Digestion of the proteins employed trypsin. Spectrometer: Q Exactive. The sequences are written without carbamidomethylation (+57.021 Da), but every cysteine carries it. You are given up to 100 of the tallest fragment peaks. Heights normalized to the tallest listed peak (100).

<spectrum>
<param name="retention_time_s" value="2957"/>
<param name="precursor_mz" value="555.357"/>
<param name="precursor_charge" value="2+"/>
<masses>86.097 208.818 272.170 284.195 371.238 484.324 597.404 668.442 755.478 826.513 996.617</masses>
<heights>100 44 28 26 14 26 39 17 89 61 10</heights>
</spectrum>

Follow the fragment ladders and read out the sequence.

From precursor m/z 555.357 and charge 2+, the neutral mass comes to 1108.699 Da.

Reading from the C-terminal end, the y series starts at water plus a proton (19.018):
y2 272.170: +253.152 = a mass that would fit P + R
y3 371.238: +99.068 = V
y4 484.324: +113.086 = L/I
y5 597.404: +113.080 = L/I
y6 668.442: +71.038 = A
y7 755.478: +87.036 = S
y8 826.513: +71.035 = A
y10 996.617: +170.104 = a mass that would fit A + V, or G + L/I
Remainder from the last y ion to MH+: 113.09 = L/I

Combined: L[170.104]ASALLV[253.152]. These steps give only the mass of each gap. I and L are not distinguished.

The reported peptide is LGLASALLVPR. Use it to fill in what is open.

- GL: calculated 170.106, observed 170.104
- PR: calculated 253.154, observed 253.152
Its calculated mass is 1108.697 Da, and the precursor gives 1108.699.

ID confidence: 0.99
Fragment ions: {"Imm-L/I": 86.097, "y(2)": 272.170, "b(3)": 284.195, "y(3)": 371.238, "y(4)": 484.324, "y(5)": 597.404, "y(6)": 668.442, "y(7)": 755.478, "y(8)": 826.513, "y(10)": 996.617}